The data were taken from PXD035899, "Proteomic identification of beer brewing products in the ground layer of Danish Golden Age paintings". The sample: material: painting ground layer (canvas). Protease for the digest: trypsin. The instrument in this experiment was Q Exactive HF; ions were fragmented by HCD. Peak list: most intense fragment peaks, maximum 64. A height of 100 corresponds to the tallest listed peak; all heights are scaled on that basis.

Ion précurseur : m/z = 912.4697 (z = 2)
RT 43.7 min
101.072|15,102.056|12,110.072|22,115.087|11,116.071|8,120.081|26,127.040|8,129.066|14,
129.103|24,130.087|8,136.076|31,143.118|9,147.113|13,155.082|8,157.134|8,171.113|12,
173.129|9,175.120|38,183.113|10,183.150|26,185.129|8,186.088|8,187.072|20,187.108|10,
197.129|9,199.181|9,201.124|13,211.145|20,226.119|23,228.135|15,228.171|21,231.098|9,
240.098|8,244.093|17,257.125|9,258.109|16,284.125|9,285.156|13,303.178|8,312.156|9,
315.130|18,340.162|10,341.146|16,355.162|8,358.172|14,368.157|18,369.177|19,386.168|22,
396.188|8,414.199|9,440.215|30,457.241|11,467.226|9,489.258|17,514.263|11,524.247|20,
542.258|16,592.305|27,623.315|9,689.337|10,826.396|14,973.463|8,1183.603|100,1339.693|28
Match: AGEGAVGVPLFHAQ(+0.98)WGAR [firm, 98%]
PTMs: deamidation on Q14
Molecular formula: C83H122N24O23
Theoretical neutral mass: 1822.9115 Da
Mass error: +7.3 ppm
Bonds covered: 13 of 17
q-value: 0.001
Source protein: Bifunctional inhibitor/plant lipid transfer protein/seed storage helical domain-containing protein (CFC21_012926, A0A3B5ZZS1)
Location: 57-74
Protein's organism: Triticum aestivum
Precursor neutral mass: 1822.925 Da
Residues whose order the peaks leave open: A1-G2, P9-L10, A13-Q14, G16-A17
Fragment annotation:
a2 101.07
imm E 102.06
imm H 110.07
imm F 120.08
b2 129.07
internal AV-CO 143.12
internal AV 171.11
y1 175.12
internal PL-CO 183.15
internal GE 187.07
internal VP 197.13
internal PL 211.15
internal GAV 228.14
b3-H2O 240.10
internal GEG 244.09
b3 258.11
internal GAVG 285.16
y3 303.18
b4 315.13
a5 358.17
b5-H2O 368.16
b5 386.17
b6-H2O 467.23
y4 489.26
a7 514.26
b7-H2O 524.25
b7 542.26
y10^2 592.31
b8-H2O 623.32
y6 689.34
y7 826.40
y8 973.46
y10 1183.60
y12 1339.69